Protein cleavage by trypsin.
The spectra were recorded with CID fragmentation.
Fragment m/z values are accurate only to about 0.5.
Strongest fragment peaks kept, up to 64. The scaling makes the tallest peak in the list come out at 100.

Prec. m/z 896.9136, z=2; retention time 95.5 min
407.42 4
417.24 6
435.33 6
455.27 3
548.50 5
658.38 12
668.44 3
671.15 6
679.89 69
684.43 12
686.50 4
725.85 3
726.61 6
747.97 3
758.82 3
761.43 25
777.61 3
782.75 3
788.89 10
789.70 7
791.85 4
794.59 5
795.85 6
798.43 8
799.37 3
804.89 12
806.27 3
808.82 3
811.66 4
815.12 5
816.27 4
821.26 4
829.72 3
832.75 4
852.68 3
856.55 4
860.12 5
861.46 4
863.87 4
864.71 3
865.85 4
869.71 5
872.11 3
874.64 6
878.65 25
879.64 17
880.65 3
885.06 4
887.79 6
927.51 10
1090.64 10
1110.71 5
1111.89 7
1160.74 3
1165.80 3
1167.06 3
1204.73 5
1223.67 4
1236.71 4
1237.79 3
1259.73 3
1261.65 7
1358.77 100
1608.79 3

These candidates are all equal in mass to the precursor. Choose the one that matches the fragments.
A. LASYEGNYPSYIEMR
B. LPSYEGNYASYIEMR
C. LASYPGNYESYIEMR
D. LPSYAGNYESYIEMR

Option C.

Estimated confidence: high
Assigned peaks:
548.50	y4
798.43	y6
927.51	y7
1090.64	y8
1204.73	y9
1261.65	y10
1358.77	y11
679.89	y11(2+)
761.43	y12(2+)
1608.79	y13
804.89	y13(2+)
686.50	b7-NH3
407.42	a4
799.37	y6 13C